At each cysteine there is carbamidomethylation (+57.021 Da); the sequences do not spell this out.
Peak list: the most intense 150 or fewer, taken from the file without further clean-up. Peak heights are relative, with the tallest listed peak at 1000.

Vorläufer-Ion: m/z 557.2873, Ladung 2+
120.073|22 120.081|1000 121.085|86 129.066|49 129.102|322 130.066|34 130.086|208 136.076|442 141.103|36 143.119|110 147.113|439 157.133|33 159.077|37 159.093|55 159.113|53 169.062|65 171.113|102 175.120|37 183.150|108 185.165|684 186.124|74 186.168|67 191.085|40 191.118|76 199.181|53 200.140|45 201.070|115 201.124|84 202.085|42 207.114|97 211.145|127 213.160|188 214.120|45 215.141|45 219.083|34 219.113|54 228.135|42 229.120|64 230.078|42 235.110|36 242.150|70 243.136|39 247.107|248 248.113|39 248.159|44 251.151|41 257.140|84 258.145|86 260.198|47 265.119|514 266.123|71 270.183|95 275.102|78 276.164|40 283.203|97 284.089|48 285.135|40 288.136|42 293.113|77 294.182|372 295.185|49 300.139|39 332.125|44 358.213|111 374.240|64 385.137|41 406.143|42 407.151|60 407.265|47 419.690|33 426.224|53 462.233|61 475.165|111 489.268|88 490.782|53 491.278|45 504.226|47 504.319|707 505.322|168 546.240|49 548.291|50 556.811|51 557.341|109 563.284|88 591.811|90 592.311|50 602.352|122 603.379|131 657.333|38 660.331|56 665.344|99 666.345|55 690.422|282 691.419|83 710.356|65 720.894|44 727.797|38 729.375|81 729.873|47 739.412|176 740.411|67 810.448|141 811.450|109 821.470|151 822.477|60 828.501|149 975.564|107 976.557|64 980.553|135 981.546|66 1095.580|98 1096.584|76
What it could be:
#1 EYMSVPIFK - secure
Modifications: none
Calculated mass: 1112.5576 Da
Error: +2.2 ppm
Share of listed intensity explained: 46%
Measured neutral mass: 1112.560 Da
Assignments:
mz,ion
120.081,imm(F)
121.085,imm(F) isotope
129.102,y1-H2O+
130.086,y1-NH3+
136.076,imm(Y)
147.113,y1+
183.150,PI-CO internal
211.145,PI internal
265.119,a2+
266.123,a2+ isotope
275.102,b2-H2O+
293.113,b2+
294.182,y2+
295.185,y2+ isotope
358.213,PIF internal
406.143,b3-H2O+
407.265,y3+
504.319,y4+
505.322,y4+ isotope
603.379,y5+
690.422,y6+
691.419,y6+ isotope
821.470,y7+
822.477,y7+ isotope

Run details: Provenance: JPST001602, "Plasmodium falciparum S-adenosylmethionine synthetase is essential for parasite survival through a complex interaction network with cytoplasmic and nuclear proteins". Experimental condition: organism: Plasmodium falciparum; strain: NF54; extract: streptavidin pull-down of biotinylated proteins; method: nanoLC-MS/MS Orbitrap Exploris 480 DDA positive mode. Digestion of the proteins employed trypsin. Fragment ions were generated by HCD.